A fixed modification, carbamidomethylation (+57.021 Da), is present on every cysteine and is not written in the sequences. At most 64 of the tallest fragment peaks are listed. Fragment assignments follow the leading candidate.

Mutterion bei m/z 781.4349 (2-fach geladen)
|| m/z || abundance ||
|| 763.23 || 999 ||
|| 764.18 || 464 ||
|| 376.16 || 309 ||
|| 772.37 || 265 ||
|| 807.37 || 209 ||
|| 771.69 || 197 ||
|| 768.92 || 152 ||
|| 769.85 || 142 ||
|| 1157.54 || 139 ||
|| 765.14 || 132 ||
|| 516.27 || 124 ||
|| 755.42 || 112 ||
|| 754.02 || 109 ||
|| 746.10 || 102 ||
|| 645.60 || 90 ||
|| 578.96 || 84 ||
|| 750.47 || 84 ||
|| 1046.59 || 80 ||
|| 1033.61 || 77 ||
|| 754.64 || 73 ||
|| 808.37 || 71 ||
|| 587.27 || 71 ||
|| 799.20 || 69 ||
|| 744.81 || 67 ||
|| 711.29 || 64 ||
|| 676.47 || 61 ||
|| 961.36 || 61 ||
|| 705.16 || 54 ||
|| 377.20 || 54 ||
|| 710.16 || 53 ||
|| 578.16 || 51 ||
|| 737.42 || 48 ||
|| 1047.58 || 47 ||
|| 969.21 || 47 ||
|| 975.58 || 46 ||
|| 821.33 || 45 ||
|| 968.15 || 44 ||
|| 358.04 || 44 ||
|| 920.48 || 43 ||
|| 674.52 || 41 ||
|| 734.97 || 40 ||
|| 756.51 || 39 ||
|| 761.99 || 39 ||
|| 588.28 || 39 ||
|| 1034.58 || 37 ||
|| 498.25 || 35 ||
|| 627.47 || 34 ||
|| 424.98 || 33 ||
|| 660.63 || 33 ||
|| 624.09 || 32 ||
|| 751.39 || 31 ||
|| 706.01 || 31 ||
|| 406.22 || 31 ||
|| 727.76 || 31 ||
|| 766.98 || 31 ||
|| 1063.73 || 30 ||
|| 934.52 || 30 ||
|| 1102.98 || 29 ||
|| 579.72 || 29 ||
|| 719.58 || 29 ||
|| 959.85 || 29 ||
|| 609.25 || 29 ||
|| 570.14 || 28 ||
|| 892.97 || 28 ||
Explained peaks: y6 (516.27), y7 (587.27), y8 (750.47), y8^2 (376.16), y9 (807.37), y10 (920.48), y11 (1033.61), b7 (755.42), b9 (975.58), b10 (1046.59), y6-18 (498.25), b7-18 (737.42), precursor-18^2 (772.37), y8+i (751.39), b7+i (756.51), y9+i (808.37), y11+i (1034.58), b10+i (1047.58)
Sequences that fit:
1. TLQSVLLGYAPASGGK [90%]
Modified residues: none | Elemental formula: C70H116N18O22 | Theoretical neutral mass: 1560.8512 Da | From protein: Uncharacterized protein (CHLRE_04g220600v5, A0A2K3DUA8) | Species: Chlamydomonas reinhardtii | Observed mass: 1560.855 Da

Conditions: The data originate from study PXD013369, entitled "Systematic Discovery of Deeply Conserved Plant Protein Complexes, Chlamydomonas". Source species: Chlamydomonas reinhardtii. Sample details: run type: fraction series; strain: UTEX 2337 (cell wall-less); material: whole cells; extract: nuclear extract (CelLytic PN kit); method: size exclusion fractionation (BioSep-SEC-s4000), Orbitrap Fusion; fraction: 14. Digestion of the proteins employed trypsin. Fragment m/z values are accurate only to about 0.5.